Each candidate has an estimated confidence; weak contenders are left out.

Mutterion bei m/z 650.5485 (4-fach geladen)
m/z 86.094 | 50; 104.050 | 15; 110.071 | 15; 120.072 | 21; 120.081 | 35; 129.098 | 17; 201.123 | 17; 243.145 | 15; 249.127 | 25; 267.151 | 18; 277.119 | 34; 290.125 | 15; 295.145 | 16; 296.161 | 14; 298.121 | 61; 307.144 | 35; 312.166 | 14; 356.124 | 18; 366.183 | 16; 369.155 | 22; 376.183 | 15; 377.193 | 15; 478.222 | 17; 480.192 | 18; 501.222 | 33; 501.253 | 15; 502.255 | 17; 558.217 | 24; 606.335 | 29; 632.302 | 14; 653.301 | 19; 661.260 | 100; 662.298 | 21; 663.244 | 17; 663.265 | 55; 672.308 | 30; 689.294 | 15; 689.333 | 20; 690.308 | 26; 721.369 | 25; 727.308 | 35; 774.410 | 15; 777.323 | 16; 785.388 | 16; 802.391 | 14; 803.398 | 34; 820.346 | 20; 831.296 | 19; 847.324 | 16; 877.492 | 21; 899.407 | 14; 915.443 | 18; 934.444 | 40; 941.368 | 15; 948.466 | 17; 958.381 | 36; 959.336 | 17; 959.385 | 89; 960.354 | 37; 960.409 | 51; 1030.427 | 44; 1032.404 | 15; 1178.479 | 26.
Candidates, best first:
#1 ISDTGSAGLM(+15.99)LVEFFAPWC(+57.02)GHC(+57.02)K | moderate, 70%
#2 ISDTGSAGLMLVEFFAPW(+15.99)C(+57.02)GHC(+57.02)K | very low, 10%
#3 ISDTGSAGLMLVEFFAP(+15.99)WC(+57.02)GHC(+57.02)K | very low, 10%
These differ only in where the modification sits.
Protein match: Protein disulfide-isomerase A3 (PDIA3, P30101)
Assigned peaks (best match): 307.144 [y2 +C(+57.02)K]; 501.222 [y4 +GH]; 661.260 [y5 +C(+57.02)]; 847.324 [y6 +W]; 899.407 [y14²⁺]; 201.123 [b2 +IS]; 802.391 [b9]; 366.183 [internal FFA]; 86.094 [Imm-L/I]; 110.071 [Imm-H]; 120.081 [Imm-F]

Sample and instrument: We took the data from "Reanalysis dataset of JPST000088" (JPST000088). Taxonomy: Homo sapiens. The digesting enzyme was trypsin. Instrument used: TripleTOF 5600.